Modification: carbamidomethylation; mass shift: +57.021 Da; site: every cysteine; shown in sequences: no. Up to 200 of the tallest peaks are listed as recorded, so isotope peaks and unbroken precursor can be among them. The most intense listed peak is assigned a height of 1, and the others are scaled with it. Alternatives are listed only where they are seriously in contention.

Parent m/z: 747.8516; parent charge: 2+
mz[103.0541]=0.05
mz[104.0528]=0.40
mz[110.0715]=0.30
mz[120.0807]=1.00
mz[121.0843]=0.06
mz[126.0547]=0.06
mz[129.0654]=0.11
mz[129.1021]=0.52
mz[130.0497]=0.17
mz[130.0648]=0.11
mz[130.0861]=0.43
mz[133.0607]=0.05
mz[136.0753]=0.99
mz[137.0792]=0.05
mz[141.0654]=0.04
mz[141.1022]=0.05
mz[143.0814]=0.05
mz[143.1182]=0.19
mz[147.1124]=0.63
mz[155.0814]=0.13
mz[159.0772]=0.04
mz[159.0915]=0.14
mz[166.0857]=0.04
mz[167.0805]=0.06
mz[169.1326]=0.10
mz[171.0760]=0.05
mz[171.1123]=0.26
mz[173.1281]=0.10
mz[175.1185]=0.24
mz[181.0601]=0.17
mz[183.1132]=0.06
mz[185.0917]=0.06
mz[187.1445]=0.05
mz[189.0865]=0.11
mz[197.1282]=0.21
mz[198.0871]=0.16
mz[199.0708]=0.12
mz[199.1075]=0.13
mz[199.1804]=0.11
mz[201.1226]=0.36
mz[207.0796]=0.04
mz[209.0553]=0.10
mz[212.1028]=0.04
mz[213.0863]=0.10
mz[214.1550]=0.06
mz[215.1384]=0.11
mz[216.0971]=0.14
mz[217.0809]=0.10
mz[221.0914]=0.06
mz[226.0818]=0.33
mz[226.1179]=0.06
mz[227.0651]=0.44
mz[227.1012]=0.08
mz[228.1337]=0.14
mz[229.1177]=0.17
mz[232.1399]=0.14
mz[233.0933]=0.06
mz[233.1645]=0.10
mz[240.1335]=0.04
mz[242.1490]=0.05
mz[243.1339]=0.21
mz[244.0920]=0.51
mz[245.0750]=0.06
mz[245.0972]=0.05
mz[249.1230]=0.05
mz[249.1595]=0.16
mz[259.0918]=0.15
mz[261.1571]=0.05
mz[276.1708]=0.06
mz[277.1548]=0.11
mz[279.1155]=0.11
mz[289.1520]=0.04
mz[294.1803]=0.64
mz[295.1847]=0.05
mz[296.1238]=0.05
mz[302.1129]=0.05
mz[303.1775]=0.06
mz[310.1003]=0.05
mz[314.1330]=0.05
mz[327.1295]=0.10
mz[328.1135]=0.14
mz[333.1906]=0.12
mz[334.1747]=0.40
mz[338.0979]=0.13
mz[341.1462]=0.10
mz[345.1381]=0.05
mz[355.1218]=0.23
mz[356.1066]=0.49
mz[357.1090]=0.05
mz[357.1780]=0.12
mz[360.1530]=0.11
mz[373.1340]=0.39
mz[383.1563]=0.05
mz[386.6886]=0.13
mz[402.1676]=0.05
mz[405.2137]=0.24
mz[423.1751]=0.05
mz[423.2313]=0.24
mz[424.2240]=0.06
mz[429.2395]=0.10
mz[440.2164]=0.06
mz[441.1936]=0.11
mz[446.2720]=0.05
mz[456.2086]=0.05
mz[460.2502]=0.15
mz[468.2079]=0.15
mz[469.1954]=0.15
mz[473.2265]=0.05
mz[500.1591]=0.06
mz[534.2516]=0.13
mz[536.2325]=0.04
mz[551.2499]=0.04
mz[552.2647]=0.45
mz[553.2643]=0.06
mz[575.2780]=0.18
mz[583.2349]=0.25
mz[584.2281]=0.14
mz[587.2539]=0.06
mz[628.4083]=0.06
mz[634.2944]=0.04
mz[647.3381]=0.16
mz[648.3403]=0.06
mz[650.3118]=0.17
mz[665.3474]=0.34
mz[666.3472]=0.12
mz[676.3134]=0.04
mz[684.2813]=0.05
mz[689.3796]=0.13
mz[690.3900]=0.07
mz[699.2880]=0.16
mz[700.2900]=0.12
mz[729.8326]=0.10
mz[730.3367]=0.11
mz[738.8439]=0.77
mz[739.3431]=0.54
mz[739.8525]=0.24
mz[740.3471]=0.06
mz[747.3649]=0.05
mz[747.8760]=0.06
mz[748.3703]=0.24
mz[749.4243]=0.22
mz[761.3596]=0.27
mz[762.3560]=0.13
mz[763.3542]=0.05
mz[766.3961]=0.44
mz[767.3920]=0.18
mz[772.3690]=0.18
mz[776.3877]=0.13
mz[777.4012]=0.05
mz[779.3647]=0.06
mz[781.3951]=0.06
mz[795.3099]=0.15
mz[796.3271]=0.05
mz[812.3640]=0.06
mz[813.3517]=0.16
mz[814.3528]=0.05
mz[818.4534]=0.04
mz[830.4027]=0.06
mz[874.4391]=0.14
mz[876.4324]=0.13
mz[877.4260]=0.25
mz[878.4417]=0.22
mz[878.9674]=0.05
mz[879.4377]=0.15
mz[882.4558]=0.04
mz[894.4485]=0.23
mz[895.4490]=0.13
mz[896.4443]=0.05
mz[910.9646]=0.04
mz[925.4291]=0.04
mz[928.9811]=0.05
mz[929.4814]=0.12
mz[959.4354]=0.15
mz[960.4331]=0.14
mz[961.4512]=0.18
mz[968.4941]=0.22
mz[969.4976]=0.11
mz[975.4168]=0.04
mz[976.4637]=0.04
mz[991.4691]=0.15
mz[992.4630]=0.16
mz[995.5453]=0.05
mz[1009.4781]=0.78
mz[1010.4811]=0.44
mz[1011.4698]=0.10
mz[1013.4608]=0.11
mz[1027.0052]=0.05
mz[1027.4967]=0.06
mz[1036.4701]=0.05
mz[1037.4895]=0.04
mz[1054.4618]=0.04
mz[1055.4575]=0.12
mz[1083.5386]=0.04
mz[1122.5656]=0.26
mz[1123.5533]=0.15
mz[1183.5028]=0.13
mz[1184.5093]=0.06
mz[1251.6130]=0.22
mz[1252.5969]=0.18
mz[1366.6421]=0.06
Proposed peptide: QDELDQTLEEFK (very high, 99%)
Modifications: none | Calculated monoisotopic mass: 1493.6886 Da | Mass error: +0.1 ppm | Share of listed intensity explained: 49% | Cleavages seen: 10 of 11 | Source protein: DNA-directed RNA polymerases I, II, and III subunit RPABC1 (POLR2E, P19388) | Location: 30-41 | Protein's organism: Homo sapiens
Marked peaks: 120.0807: immonium F, 121.0843: immonium F M+1, 129.1021: y1-H2O, 130.0861: y1-NH3, 147.1124: y1, 187.1445: int(TL-CO), 197.1282: int(TL-H2O), 201.1226: int(LD-CO), 215.1384: int(TL), 216.0971: a2, 217.0809: int(DE-CO), 226.0818: b2-H2O, 227.0651: b2-NH3, 229.1177: int(LD), 243.1339: int(EL), 244.0920: b2, 245.0750: int(DE), 245.0972: b2 M+1, 259.0918: int(EE), 276.1708: y2-H2O, 277.1548: y2-NH3, 294.1803: y2, 295.1847: y2 M+1, 345.1381: a3, 355.1218: b3-H2O, 356.1066: b3-NH3, 357.1090: b3-NH3 M+1, 357.1780: int(LDQ), 373.1340: b3, 405.2137: y3-H2O, 468.2079: b4-H2O, 469.1954: b4-NH3, 473.2265: int(TLEE), 534.2516: y4-H2O, 552.2647: y4, 553.2643: y4 M+1, 583.2349: b5-H2O, 647.3381: y5-H2O, 648.3403: y5-H2O M+1, 665.3474: y5, 666.3472: y5 M+1, 738.8439: p-H2O 2+, 739.3431: p-H2O 2+ M+1, 766.3961: y6, 877.4260: y7-NH3, 894.4485: y7, 895.4490: y7 M+1, 896.4443: y7 M+2, 925.4291: b8-H2O, 991.4691: y8-H2O, 992.4630: y8-NH3, 1009.4781: y8, 1010.4811: y8 M+1, 1054.4618: b9-H2O, 1055.4575: b9-NH3, 1122.5656: y9, 1183.5028: b10-H2O, 1184.5093: b10-H2O M+1, 1251.6130: y10, 1366.6421: y11

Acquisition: Organism of origin: Homo sapiens. Sample conditions: strain: K562; treatment: none (nuclear proteome); extract: nuclear extract, FASP digest; method: label-free, SAX fractionation; fraction: SAX pH 3. Fragmentation was carried out by HCD.